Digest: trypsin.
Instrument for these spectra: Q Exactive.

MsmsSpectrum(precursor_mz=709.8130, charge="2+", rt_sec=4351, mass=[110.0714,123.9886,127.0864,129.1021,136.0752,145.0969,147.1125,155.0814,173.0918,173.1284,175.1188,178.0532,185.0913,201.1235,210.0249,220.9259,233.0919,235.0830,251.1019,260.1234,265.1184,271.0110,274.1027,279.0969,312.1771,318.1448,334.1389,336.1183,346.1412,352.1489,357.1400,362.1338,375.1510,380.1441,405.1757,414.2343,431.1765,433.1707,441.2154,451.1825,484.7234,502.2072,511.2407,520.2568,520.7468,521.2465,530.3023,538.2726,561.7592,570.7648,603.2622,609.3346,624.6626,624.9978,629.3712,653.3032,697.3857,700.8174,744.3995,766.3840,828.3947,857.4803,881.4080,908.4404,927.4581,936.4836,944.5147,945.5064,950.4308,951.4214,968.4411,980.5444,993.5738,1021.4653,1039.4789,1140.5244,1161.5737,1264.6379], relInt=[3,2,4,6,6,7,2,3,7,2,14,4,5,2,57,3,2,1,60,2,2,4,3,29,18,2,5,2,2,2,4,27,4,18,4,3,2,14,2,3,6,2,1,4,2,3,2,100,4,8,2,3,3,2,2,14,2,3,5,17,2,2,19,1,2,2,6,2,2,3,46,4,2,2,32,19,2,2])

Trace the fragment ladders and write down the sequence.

A neutral mass of 1417.611 Da follows from the precursor at m/z 709.8130 with charge 2+.

Starting from water plus a proton (19.018), the y series reads from the C-terminus:
y1 175.1188: +156.1010 = R
y2 312.1771: +137.0583 = H
y3 441.2154: +129.0383 = E
y4 538.2726: +97.0572 = P
y5 653.3032: +115.0306 = D
y6 766.3840: +113.0808 = L/I
y7 881.4080: +115.0240 = D
y8 968.4411: +87.0331 = S
y9 1039.4789: +71.0378 = A
y10 1140.5244: +101.0455 = T
Remaining mass between the last y ion and MH+: 278.09 = possibly D + Y, or F + M, or M + M(+15.99)

b ladder as read from the N-terminus, with a proton (1.007) as the base:
b2 279.0969: +278.0896 = possibly D + Y, or F + M, or M + M(+15.99)
b3 380.1441: +101.0472 = T
b4 451.1825: +71.0384 = A

Reading, N- to C-terminus: [gap 278.0896]TASDLDPEHR (unresolved stretches are given as masses). L is written for L/I.

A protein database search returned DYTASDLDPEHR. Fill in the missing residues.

The gap of 278.0896 is DY, calculated 278.090.
Peptide mass: 1417.611 Da (calculated).

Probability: 99%
Ions assigned: 110.0714 -> imm. H | 136.0752 -> imm. Y | 145.0969 -> internal-TA-CO | 155.0814 -> internal-TA-H2O | 173.0918 -> internal-TA | 175.1188 -> y1 | 251.1019 -> a2 | 260.1234 -> internal-TAS | 265.1184 -> internal-YT | 274.1027 -> internal-ASD | 279.0969 -> b2 | 312.1771 -> y2 | 352.1489 -> a3 | 362.1338 -> b3-H2O | 375.1510 -> internal-TASD | 380.1441 -> b3 | 431.1765 -> internal-SDLD | 433.1707 -> b4-H2O | 441.2154 -> y3 | 451.1825 -> b4 | 484.7234 -> y8++ | 511.2407 -> y9-H2O++ | 520.2568 -> y4-H2O | 521.2465 -> y4-NH3 | 538.2726 -> y4 | 561.7592 -> y10-H2O++ | 570.7648 -> y10++ | 653.3032 -> y5 | 766.3840 -> y6 | 881.4080 -> y7 | 950.4308 -> y8-H2O | 951.4214 -> y8-NH3 | 968.4411 -> y8 | 1021.4653 -> y9-H2O | 1039.4789 -> y9 | 1140.5244 -> y10